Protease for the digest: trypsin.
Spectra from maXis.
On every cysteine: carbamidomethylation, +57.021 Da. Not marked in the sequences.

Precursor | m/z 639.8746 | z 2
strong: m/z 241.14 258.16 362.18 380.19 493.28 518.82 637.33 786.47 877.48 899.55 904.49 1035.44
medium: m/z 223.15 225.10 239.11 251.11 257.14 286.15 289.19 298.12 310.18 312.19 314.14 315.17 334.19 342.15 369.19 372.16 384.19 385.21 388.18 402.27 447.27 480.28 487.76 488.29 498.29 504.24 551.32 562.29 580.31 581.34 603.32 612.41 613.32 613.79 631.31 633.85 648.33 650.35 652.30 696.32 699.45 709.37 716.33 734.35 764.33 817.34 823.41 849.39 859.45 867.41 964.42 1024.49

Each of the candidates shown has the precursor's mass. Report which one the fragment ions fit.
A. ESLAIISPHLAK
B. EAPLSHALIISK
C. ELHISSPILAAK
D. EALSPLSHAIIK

C, i.e. ELHISSPILAAK. Matched b and y ions per candidate: 0 for A, 0 for B, 11 for C and 0 for D.

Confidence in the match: 99%
Matched peaks: 289.19 y3, 362.18 b3-18, 380.19 b3, 402.27 y4, 493.28 b4, 518.82 y10^2, 562.29 b5-18, 580.31 b5, 612.41 y6, 699.45 y7, 786.47 y8, 859.45 b8-18, 877.48 b8, 899.55 y9